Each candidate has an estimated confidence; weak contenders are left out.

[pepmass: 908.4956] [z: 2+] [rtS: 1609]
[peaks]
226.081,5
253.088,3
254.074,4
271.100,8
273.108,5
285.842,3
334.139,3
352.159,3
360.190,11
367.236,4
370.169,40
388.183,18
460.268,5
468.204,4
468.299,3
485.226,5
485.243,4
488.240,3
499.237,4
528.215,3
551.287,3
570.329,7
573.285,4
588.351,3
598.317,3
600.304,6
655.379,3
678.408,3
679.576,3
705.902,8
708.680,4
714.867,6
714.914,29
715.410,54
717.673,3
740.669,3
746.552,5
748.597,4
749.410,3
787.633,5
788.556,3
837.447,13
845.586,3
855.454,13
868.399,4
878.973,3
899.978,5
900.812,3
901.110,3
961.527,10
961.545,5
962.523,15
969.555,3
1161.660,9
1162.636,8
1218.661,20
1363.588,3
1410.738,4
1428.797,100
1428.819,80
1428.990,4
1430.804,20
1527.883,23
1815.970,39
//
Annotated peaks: y4 (460.27), y8 (961.53), y10 +TV (1161.66), y11 +G (1218.66), y13 +PI (1428.82), y13^2 (714.91), y14 +V (1527.88), b4 (388.18), b5 +P (485.24), b6 +I (598.32), b9 +GTV (855.45), y5-H2O (570.33), y13-H2O^2 (705.90), b3-H2O (271.10), b4-H2O (370.17), b5-NH3 (468.20), b9-H2O (837.45), b14-NH3 (1410.74), a4 (360.19), precursor-NH3^2 (899.98), int VPIG (367.24)
Possible peptides:
#1 NSSVPIGTVPIYQALEK | probable, 90%
Bonds covered: 7 of 16 | Source protein: Phosphomethylpyrimidine synthase (thiC, Q9A6Q5) | Protein positions: 266-282 | Measured neutral mass: 1814.977 Da

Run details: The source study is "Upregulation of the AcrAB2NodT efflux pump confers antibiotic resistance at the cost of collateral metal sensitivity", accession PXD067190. The sample material stems from Caulobacter vibrioides. Experimental condition: material: whole cells (total protein fraction). Digestion: trypsin. Measured on timsTOF Pro.